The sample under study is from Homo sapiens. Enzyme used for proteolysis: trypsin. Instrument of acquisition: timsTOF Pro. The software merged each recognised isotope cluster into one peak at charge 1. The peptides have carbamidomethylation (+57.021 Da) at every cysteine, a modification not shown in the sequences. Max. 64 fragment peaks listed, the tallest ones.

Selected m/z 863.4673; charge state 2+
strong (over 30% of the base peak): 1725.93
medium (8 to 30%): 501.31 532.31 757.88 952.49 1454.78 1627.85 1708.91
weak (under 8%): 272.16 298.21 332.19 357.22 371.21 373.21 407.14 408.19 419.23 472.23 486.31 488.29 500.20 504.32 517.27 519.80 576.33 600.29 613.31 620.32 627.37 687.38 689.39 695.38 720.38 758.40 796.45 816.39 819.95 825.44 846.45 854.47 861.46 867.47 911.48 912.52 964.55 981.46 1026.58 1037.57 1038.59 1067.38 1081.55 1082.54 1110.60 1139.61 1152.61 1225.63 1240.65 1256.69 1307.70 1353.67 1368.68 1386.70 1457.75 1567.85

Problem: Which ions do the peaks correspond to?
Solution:
1725.93 → precursor
1454.78 → y12
952.49 → y8
501.31 → y4
532.31 → b5
1567.85 → y13
272.16 → b3
1081.55 → y9
419.23 → b4
504.32 → a5
687.38 → y6
1307.70 → y11
613.31 → b11(2+)
371.21 → y3-17
1110.60 → b10
854.47 → precursor-18(2+)
1225.63 → b11
819.95 → y14(2+)
911.48 → b8

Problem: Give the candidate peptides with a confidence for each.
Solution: SALFLLEHQADINVR
How sure: confident
Other contenders: nothing close

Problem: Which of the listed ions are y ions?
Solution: y4, y6, y8, y9, y11, y12, y13 and y14.

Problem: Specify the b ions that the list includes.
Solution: b3, b4, b5, b8, b10 and b11.

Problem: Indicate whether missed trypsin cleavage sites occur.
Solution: No missed cleavages.